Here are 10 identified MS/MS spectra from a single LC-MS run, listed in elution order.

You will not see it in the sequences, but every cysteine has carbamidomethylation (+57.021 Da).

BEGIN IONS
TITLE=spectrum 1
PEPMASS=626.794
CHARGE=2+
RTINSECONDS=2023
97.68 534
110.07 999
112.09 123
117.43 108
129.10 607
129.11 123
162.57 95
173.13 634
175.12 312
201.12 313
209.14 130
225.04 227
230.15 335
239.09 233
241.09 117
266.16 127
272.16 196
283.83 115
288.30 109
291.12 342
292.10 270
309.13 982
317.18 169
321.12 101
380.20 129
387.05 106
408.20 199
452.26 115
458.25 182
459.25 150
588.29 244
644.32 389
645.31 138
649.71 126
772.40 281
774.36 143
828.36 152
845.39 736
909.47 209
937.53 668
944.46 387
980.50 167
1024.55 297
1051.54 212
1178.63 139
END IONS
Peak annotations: 175.12 is y1 | 459.25 is y3 | 588.29 is y4 | 774.36 is y6 | 845.39 is y7 | 944.46 is y8 | 309.13 is b3 | 408.20 is b4 | 828.36 is y7-NH3 | 291.12 is b3-H2O | 292.10 is b3-NH3 | 380.20 is a4 | 110.07 is immonium H | 112.09 is immonium R-NH3
Peptide: GNHVAADEFHR (prob. 0.99)
Calculated monoisotopic mass: 1251.5745 Da
Explained intensity: 41%
Likely co-fragmented peptide: TVAAHKGEWPR, charge 2, m/z 626.33; its peaks: 201.12 is b2 | 458.25 is y3 | 644.32 is y5 | 909.47 is y7 | 980.50 is b9 | 1051.54 is y9

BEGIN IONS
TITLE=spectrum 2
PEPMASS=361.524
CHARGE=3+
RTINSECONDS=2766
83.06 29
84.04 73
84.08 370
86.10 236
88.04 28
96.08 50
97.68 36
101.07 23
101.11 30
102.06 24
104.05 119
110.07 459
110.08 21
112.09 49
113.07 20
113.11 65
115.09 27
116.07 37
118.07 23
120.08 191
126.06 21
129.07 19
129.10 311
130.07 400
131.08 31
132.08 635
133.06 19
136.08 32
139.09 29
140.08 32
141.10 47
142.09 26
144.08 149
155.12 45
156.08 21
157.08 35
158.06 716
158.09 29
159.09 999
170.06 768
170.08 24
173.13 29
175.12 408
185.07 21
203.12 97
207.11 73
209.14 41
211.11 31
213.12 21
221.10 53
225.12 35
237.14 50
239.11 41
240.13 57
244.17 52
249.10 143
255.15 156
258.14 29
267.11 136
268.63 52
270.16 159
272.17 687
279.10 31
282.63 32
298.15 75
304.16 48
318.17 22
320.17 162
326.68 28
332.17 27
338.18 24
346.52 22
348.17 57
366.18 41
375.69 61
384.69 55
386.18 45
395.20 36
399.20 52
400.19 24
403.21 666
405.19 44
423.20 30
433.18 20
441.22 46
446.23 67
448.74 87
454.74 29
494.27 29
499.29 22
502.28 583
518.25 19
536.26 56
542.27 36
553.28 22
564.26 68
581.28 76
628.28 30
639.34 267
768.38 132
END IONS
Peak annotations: 175.12 is y1 | 272.17 is y2 | 403.21 is y3 | 502.28 is y4 | 639.34 is y5 | 320.17 is y5++ | 768.38 is y6 | 384.69 is y6++ | 448.74 is y7++ | 158.09 is b2++ | 581.28 is b4 | 255.15 is y2-NH3 | 386.18 is y3-NH3 | 375.69 is y6-H2O++ | 298.15 is b2-NH3 | 564.26 is b4-NH3 | 282.63 is b4-NH3++ | 332.17 is b5-NH3++ | 553.28 is a4 | 209.14 is internal HV-CO | 237.14 is internal HV | 239.11 is internal EH-CO | 240.13 is internal KE-H2O | 249.10 is internal EH-H2O | 258.14 is internal KE | 267.11 is internal EH | 348.17 is internal EHV-H2O | 366.18 is internal EHV | 395.20 is internal KEH | 494.27 is internal KEHV | 84.04 is immonium E-H2O | 84.08 is immonium K-NH3 | 101.11 is immonium K | 102.06 is immonium E | 104.05 is immonium M | 110.07 is immonium H | 112.09 is immonium R-NH3 | 159.09 is immonium W
Peptide: WKEHVMPR (prob. 0.99)
Calculated monoisotopic mass: 1081.5491 Da
Explained intensity: 54%

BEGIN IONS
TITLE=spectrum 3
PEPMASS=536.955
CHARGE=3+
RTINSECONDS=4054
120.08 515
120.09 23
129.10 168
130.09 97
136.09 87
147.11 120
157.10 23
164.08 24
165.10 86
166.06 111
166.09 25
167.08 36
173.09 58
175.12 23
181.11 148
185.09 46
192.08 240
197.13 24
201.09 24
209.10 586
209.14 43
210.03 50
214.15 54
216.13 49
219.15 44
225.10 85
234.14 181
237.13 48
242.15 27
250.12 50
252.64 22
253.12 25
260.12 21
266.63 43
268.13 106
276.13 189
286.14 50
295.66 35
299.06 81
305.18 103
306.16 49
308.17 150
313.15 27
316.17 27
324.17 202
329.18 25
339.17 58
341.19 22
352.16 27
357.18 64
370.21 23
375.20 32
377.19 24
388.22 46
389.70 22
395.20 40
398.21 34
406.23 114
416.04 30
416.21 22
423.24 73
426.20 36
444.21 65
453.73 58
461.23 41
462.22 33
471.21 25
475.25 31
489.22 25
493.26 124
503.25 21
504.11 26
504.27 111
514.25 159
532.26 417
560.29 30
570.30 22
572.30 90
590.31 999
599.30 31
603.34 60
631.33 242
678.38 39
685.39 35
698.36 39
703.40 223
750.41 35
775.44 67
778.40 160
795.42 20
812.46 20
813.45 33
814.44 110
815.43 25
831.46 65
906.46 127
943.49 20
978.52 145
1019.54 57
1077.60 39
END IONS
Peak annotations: 147.11 is y1 | 234.14 is y2 | 305.18 is y3 | 406.23 is y4 | 493.26 is y5 | 590.31 is y6 | 295.66 is y6++ | 703.40 is y7 | 831.46 is y8 | 978.52 is y9 | 1077.60 is y10 | 209.10 is b2 | 308.17 is b3 | 395.20 is b4 | 532.26 is b5 | 266.63 is b5++ | 631.33 is b6 | 316.17 is b6++ | 778.40 is b7 | 389.70 is b7++ | 906.46 is b8 | 453.73 is b8++ | 1019.54 is b9 | 129.10 is y1-H2O | 130.09 is y1-NH3 | 216.13 is y2-H2O | 388.22 is y4-H2O | 475.25 is y5-H2O | 572.30 is y6-H2O | 685.39 is y7-H2O | 813.45 is y8-H2O | 814.44 is y8-NH3 | 377.19 is b4-H2O | 514.25 is b5-H2O | 181.11 is a2 | 504.27 is a5 | 603.34 is a6 | 157.10 is internal PS-CO | 167.08 is internal PS-H2O | 173.09 is internal TA | 185.09 is internal PS | 209.14 is internal HV-CO | 214.15 is internal QL-CO | 225.10 is internal SH | 237.13 is internal HV | 242.15 is internal QL | 260.12 is internal STA | 268.13 is internal PST-H2O | 276.13 is internal FQ | 286.14 is internal PST | 306.16 is internal HVS-H2O | 324.17 is internal HVS | 357.18 is internal PSTA | 375.20 is internal VFQ | 423.24 is internal VSHV | 444.21 is internal PSTAS | 461.23 is internal HVSH | 120.08 is immonium F
Peptide: AHVSHVFQLPSTASK (prob. 0.99)
Calculated monoisotopic mass: 1607.8420 Da
Explained intensity: 80%

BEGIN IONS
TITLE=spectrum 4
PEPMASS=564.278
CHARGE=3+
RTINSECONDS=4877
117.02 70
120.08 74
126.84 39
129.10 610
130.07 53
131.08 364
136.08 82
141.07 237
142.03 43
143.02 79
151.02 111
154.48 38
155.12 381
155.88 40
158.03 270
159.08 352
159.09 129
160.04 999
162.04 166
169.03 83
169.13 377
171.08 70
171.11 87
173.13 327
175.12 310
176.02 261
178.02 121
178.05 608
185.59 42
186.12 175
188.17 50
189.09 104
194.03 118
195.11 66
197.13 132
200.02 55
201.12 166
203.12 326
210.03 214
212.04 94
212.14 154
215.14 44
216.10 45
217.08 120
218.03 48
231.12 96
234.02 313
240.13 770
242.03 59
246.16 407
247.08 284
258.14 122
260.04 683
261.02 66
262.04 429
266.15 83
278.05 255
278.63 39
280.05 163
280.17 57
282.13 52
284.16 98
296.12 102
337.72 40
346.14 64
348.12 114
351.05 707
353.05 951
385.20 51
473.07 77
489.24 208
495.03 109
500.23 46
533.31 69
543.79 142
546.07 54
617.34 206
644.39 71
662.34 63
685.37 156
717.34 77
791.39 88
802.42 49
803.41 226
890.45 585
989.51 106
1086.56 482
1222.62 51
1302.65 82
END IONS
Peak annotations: 175.12 is y1 | 246.16 is y2 | 489.24 is y4 | 617.34 is y5 | 803.41 is y6 | 890.45 is y7 | 989.51 is y8 | 1086.56 is y9 | 543.79 is y9++ | 1302.65 is y11 | 717.34 is y12++ | 159.08 is b2 | 258.14 is b3 | 141.07 is b2-H2O | 240.13 is b3-H2O | 131.08 is a2 | 266.15 is internal PVS-H2O | 284.16 is internal PVS | 346.14 is internal VMD | 348.12 is internal MDT | 159.09 is immonium W
Peptide: GTVMDTPVSWKNEAR (prob. 0.99)
Calculated monoisotopic mass: 1689.8145 Da
Explained intensity: 30%

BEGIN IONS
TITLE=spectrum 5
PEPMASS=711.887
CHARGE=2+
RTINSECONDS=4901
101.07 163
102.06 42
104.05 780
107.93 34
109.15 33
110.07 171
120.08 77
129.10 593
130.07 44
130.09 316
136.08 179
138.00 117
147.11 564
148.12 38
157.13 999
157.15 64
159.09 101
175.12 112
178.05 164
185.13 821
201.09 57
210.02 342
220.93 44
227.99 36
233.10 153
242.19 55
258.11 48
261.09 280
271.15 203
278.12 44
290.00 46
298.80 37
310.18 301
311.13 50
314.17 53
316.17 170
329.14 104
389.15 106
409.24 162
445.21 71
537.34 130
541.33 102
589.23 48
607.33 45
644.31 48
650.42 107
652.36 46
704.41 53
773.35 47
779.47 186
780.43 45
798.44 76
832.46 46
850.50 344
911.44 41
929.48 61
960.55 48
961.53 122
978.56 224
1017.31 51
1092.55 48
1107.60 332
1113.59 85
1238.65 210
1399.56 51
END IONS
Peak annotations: 147.11 is y1 | 310.18 is y2 | 409.24 is y3 | 537.34 is y4 | 650.42 is y5 | 779.47 is y6 | 850.50 is y7 | 978.56 is y8 | 1107.60 is y9 | 1238.65 is y10 | 185.13 is b2 | 316.17 is b3 | 445.21 is b4 | 644.31 is b6 | 773.35 is b7 | 1113.59 is b10 | 129.10 is y1-H2O | 130.09 is y1-NH3 | 960.55 is y8-H2O | 961.53 is y8-NH3 | 157.13 is a2 | 201.09 is internal AE | 233.10 is internal ME-CO | 242.19 is internal LK | 258.11 is internal EQ | 261.09 is internal ME | 311.13 is internal EQA-H2O | 314.17 is internal AEL | 329.14 is internal EQA | 389.15 is internal MEQ | 101.07 is immonium Q | 102.06 is immonium E | 104.05 is immonium M | 136.08 is immonium Y | 148.12 is y1 iso1
Peptide: ALMEQAELKVYK (prob. 0.99)
Calculated monoisotopic mass: 1421.7588 Da
Explained intensity: 77%

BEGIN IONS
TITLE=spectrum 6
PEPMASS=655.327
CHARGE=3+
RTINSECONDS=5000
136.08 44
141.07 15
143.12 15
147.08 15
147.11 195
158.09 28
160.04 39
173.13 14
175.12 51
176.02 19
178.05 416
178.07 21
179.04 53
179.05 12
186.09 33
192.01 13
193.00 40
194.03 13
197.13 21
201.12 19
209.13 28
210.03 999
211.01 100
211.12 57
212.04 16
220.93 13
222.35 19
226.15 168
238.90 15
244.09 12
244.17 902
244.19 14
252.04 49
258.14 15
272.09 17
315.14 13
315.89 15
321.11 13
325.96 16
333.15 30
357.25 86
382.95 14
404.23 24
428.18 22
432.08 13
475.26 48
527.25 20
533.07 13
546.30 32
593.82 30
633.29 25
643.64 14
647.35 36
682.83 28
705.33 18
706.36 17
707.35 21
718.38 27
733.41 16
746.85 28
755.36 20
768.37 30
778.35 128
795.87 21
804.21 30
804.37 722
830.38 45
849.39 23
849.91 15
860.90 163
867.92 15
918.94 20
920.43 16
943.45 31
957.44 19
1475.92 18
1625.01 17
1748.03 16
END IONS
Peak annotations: 147.11 is y1 | 244.17 is y2 | 357.25 is y3 | 593.82 is y10++ | 778.35 is b8 | 849.39 is b9 | 633.29 is b12++ | 682.83 is b13++ | 746.85 is b14++ | 804.37 is b15++ | 860.90 is b16++ | 226.15 is y2-H2O | 211.12 is b2-NH3 | 244.09 is internal QD
Peptide: ARFSSGGDAMREVQDIPK (prob. 0.90)
Calculated monoisotopic mass: 1962.9582 Da
Explained intensity: 47%
Likely co-fragmented peptide: NAFQGPVDGASSDATAAAASR, charge 3, m/z 655.31; its peaks: 175.12 is y1 | 186.09 is b2 | 333.15 is b3 | 404.23 is y4 | 475.26 is y5 | 546.30 is y6 | 647.35 is y7 | 718.38 is y8 | 957.44 is b10

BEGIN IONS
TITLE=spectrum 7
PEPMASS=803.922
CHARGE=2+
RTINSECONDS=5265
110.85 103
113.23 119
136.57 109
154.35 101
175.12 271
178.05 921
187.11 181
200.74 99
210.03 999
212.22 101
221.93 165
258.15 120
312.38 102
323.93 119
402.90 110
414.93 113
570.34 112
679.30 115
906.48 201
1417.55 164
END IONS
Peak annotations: 175.12 is y1 | 906.48 is y7 | 187.11 is b2 | 258.15 is b3
Peptide: SVAACLVPESYVRR (prob. 0.90)
Calculated monoisotopic mass: 1605.8297 Da
Explained intensity: 18%

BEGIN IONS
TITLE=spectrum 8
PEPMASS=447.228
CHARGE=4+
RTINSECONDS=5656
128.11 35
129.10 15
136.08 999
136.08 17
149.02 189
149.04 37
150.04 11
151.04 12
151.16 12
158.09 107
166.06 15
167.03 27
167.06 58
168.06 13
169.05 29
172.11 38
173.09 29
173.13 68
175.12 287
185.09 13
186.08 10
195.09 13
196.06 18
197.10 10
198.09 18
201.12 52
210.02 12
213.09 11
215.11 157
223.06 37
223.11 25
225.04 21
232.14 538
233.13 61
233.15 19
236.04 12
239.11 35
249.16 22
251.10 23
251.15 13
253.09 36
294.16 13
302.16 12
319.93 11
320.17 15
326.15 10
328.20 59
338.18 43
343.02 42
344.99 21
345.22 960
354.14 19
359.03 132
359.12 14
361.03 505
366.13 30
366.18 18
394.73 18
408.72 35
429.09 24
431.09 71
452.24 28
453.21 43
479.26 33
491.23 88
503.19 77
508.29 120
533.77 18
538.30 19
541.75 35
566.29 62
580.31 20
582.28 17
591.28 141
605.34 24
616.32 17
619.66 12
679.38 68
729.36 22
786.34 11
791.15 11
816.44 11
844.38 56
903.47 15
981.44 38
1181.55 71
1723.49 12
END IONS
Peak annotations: 175.12 is y1 | 232.14 is y2 | 345.22 is y3 | 508.29 is y4 | 605.34 is y5 | 201.12 is b2 | 338.18 is b3 | 453.21 is b4 | 566.29 is b5 | 679.38 is b6 | 816.44 is b7 | 408.72 is b7++ | 903.47 is b8 | 452.24 is b8++ | 533.77 is b9++ | 1181.55 is b10 | 591.28 is b10++ | 158.09 is y1-NH3 | 215.11 is y2-NH3 | 328.20 is y3-NH3 | 320.17 is b3-H2O | 582.28 is b10-H2O++ | 173.13 is a2 | 538.30 is a5 | 185.09 is internal DP-CO | 213.09 is internal DP | 223.11 is internal SY-CO | 239.11 is internal TH | 251.10 is internal SY | 251.15 is internal IH | 253.09 is internal HD | 354.14 is internal THD | 366.13 is internal SYD | 366.18 is internal HDL | 479.26 is internal HDLI | 503.19 is internal HSYD | 136.08 is immonium Y
Peptide: VTHDLIHSYDPYIGR (prob. 0.99)
Calculated monoisotopic mass: 1784.8846 Da
Explained intensity: 68%

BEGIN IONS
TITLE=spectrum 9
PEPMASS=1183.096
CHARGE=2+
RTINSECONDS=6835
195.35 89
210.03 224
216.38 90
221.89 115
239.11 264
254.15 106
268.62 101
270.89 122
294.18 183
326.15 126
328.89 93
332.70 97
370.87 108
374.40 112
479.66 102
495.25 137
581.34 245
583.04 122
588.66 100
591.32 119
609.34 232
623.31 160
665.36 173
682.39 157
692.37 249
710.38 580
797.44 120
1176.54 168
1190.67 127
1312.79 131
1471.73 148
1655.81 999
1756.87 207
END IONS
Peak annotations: 294.18 is y2 | 495.25 is y4 | 623.31 is y5 | 1176.54 is y9 | 1471.73 is y12 | 1655.81 is y14 | 1756.87 is y15 | 609.34 is b6 | 710.38 is b7 | 254.15 is b3-H2O | 591.32 is b6-H2O | 692.37 is b7-H2O | 581.34 is a6 | 239.11 is internal HT | 326.15 is internal SHT
Peptide: VTALSHTPSPVVENFYQNSFK (prob. 0.90)
Calculated monoisotopic mass: 2364.1750 Da
Explained intensity: 64%

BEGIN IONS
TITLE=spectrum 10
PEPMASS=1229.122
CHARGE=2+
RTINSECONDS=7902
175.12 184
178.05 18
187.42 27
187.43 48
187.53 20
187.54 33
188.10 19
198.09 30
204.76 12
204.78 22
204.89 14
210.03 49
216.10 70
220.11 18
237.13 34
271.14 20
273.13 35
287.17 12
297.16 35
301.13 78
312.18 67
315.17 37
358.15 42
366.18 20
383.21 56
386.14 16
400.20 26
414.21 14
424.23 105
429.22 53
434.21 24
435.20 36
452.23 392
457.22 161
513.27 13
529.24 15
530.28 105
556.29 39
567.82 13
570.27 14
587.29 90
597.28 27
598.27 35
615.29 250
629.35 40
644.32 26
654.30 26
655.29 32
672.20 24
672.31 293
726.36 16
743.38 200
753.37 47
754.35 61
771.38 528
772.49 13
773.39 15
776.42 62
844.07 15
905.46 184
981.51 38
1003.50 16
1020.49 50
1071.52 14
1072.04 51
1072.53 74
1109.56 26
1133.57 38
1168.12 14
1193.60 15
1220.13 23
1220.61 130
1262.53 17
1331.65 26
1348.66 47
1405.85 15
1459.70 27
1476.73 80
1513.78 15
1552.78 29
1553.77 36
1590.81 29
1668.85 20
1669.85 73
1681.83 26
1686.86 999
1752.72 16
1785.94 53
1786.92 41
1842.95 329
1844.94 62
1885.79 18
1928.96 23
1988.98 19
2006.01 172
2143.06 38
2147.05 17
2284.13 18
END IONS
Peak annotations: 175.12 is y1 | 312.18 is y2 | 383.21 is y3 | 530.28 is y4 | 629.35 is y5 | 776.42 is y6 | 905.46 is y7 | 1020.49 is y8 | 1133.57 is y9 | 1220.61 is y10 | 1348.66 is y11 | 1476.73 is y12 | 1686.86 is y14 | 1785.94 is y15 | 1842.95 is y16 | 2006.01 is y17 | 1003.50 is y17++ | 2143.06 is y18 | 1072.04 is y18++ | 216.10 is b2 | 315.17 is b3 | 452.23 is b4 | 615.29 is b5 | 672.31 is b6 | 771.38 is b7 | 981.51 is b9 | 1109.56 is b10 | 1552.78 is b14 | 1681.83 is b15 | 1331.65 is y11-NH3 | 1459.70 is y12-NH3 | 1668.85 is y14-H2O | 1669.85 is y14-NH3 | 1988.98 is y17-NH3 | 198.09 is b2-H2O | 297.16 is b3-H2O | 434.21 is b4-H2O | 435.20 is b4-NH3 | 597.28 is b5-H2O | 598.27 is b5-NH3 | 654.30 is b6-H2O | 655.29 is b6-NH3 | 753.37 is b7-H2O | 754.35 is b7-NH3 | 188.10 is a2 | 287.17 is a3 | 424.23 is a4 | 587.29 is a5 | 743.38 is a7 | 1220.13 is precursor-H2O++ | 237.13 is internal VH | 273.13 is internal HY-CO | 301.13 is internal HY | 358.15 is internal HYG | 400.20 is internal VHY | 457.22 is internal VHYG | 1072.53 is y18++ iso1
Peptide: NTVHYGVPIQQSIDEFVFAHR (prob. 0.99)
Calculated monoisotopic mass: 2456.2237 Da
Explained intensity: 86%

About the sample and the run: The study covers Leishmania tarentolae and Trypanosoma cruzi cruzi. Protease used: trypsin. The fragmentation method was HCD, and the measurements were made on Q Exactive.